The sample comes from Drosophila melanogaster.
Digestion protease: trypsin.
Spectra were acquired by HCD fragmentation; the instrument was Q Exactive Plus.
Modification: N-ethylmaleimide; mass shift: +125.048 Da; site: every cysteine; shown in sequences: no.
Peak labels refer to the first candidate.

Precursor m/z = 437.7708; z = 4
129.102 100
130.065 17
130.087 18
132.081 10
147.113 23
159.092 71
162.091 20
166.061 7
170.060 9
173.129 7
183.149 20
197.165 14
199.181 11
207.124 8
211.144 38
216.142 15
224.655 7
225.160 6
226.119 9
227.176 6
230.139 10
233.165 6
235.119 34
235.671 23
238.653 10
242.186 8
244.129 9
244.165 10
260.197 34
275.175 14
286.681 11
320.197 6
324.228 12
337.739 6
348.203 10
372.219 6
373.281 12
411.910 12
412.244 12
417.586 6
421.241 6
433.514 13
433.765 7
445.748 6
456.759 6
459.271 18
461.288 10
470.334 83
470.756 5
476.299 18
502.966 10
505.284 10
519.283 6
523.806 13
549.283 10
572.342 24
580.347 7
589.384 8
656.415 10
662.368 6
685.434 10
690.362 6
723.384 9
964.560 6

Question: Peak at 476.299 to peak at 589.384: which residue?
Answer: A gap of 113.085 fits leucine or isoleucine (L/I), residue mass 113.084.

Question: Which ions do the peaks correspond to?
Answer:
- y1, 147.113
- y2, 260.197
- y3, 373.281
- y4, 470.334
- y4^2, 235.671
- y5, 656.415
- y8^2, 523.806
- y9^2, 580.347
- y12^3, 502.966
- b2, 242.186
- b4, 476.299
- b4^2, 238.653
- b5, 589.384
- b8, 964.560
- b11^3, 459.271
- y1-H2O, 129.102
- y1-NH3, 130.087
- y5-NH3^2, 320.197
- b2-NH3, 225.160
- b4-NH3^2, 230.139
- b5-NH3^2, 286.681
- b6-NH3, 685.434
- p-NH3^4, 433.514
- int(LP-CO), 183.149
- int(LI-CO), 199.181
- int(PH-CO), 207.124
- int(LP), 211.144
- int(LI), 227.176
- int(PH), 235.119
- int(DK), 244.129
- int(PLL), 324.228
- int(LPH), 348.203
- int(LPHL), 461.288
- int(PHLIFD), 723.384
- Imm-W, 159.092
- p-NH3^4+i, 433.765

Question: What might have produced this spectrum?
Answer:
1) KLPHLIFDKWPLLK [0.99]

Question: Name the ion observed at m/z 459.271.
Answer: What appears at m/z 459.271 is b11^3, namely the first 11 residues (KLPHLIFDKWP), charge 3+.

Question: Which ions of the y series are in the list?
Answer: y1, y2, y3, y4, y5, y8, y9 and y12.

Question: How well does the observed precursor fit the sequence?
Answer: We calculate m/z 437.7710, so the error is -0.5 ppm.

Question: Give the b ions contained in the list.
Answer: b2, b4, b5, b8 and b11.